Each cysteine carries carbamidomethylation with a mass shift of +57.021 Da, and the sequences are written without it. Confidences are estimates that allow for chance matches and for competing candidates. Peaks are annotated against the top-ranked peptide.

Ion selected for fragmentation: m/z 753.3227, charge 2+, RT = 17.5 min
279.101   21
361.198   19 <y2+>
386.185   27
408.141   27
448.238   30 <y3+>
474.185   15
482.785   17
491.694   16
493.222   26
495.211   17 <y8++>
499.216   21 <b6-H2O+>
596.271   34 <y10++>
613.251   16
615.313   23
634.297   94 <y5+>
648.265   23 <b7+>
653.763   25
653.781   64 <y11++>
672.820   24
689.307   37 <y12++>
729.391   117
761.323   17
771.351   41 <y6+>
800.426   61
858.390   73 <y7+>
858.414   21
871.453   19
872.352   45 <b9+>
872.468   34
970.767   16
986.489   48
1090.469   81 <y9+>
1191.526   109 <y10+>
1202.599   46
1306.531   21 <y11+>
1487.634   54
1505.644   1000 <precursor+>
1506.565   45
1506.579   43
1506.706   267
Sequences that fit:
1) GAADTTMSHGESWR [99%]
Molecular formula: C61H92N20O23S
Theoretical neutral mass: 1504.6365 Da
Precursor error: -3.7 ppm
Share of listed intensity explained: 62%
Backbone bonds with an ion: 10 of 13
Protein match: AlphaE superfamily protein (CCNA_01673, A0A0H3C9Z8)
Position in protein: 142-155
Measured neutral mass: 1504.631 Da

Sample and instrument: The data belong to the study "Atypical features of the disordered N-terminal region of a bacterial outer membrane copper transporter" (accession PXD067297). Sample species: Caulobacter vibrioides NA1000. Sample details: strain: NA1000; medium: PYE. Digestion protease: trypsin. What were the spectra measured on? timsTOF Pro.